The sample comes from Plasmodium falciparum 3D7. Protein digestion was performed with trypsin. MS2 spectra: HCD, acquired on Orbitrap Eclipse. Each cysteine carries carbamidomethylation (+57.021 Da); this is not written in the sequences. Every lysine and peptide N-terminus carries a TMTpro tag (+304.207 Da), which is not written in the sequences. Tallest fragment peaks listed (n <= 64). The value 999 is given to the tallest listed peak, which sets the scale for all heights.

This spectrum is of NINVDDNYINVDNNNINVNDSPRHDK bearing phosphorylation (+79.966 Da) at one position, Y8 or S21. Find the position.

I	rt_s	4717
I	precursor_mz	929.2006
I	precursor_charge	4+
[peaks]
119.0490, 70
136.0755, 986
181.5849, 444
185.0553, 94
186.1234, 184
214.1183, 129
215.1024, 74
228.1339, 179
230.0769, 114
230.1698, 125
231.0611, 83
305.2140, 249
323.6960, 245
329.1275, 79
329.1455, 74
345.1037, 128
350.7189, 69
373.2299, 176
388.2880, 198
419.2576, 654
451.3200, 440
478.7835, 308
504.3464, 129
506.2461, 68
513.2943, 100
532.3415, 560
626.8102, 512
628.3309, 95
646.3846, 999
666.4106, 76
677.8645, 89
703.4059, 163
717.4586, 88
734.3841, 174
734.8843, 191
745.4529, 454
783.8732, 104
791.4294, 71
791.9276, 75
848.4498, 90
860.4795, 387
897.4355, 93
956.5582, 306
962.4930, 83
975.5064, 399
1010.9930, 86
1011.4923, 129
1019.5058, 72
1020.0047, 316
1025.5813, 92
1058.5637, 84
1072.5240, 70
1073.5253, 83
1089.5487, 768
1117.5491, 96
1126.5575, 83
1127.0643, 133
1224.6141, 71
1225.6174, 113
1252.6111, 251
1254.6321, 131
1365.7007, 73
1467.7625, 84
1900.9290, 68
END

b8 at 1252.6111 and b9 at 1365.7007 can be matched with the modification on S21, but not with it on Y8. The modification sits at S21, so the peptide is NINVDDNYINVDNNNINVNDS(+79.97)PRHDK.

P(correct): 99%
Ion assignments: 136.0755 = imm. Y, 186.1234 = int NV-CO, 214.1183 = int NV, 215.1024 = int VD, 228.1339 = int IN, 230.0769 = int DN, 231.0611 = int DD, 305.2140 = cleaved tag, 329.1455 = int NVD, 345.1037 = int DDN, 419.2576 = b1, 451.3200 = y1, 478.7835 = y5²⁺, 504.3464 = a2, 506.2461 = int PRHD, 513.2943 = y6-H3PO4²⁺, 532.3415 = b2, 646.3846 = b3, 703.4059 = y3, 717.4586 = a4, 734.3841 = y10-H3PO4²⁺, 734.8843 = y10-H3PO4²⁺ iso1, 745.4529 = b4, 860.4795 = b5, 956.5582 = y5, 975.5064 = b6, 1019.5058 = y15-H3PO4²⁺, 1025.5813 = y6-H3PO4, 1072.5240 = b7-NH3, 1073.5253 = b7-NH3 iso1, 1089.5487 = b7, 1224.6141 = a8, 1252.6111 = b8, 1365.7007 = b9, 1467.7625 = y10-H3PO4